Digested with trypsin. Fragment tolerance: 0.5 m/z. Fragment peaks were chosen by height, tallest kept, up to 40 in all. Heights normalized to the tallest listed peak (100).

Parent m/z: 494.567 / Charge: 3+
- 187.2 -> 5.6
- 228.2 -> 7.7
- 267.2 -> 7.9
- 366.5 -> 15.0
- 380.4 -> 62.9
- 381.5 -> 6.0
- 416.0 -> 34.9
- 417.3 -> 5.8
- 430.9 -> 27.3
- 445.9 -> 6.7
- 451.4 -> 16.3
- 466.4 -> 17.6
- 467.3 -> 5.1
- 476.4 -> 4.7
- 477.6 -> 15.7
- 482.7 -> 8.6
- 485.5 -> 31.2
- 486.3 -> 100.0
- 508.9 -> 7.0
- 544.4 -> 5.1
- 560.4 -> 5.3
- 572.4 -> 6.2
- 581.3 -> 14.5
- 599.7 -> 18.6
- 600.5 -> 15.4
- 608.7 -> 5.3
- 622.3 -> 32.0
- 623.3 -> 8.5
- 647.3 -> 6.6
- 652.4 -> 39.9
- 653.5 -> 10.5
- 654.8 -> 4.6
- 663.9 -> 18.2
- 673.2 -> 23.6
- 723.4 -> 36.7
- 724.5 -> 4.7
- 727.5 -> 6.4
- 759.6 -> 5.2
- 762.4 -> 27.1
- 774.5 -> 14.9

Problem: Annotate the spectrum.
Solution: 228.2 (y2-18); 267.2 (b2); 380.4 (b7^2+); 416.0 (b8^2+); 430.9 (y8^2+); 451.4 (b9^2+); 466.4 (y4); 467.3 (y4 M+1); 508.9 (b10^2+); 544.4 (y11^2+); 581.3 (y5); 622.3 (b6); 623.3 (b6 M+1); 652.4 (y6); 653.5 (y6 M+1); 663.9 (y13-18^2+); 673.2 (y13^2+); 723.4 (y7); 724.5 (y7 M+1)

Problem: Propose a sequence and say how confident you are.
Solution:
- HEQGAVHAADGYAR - high, 99%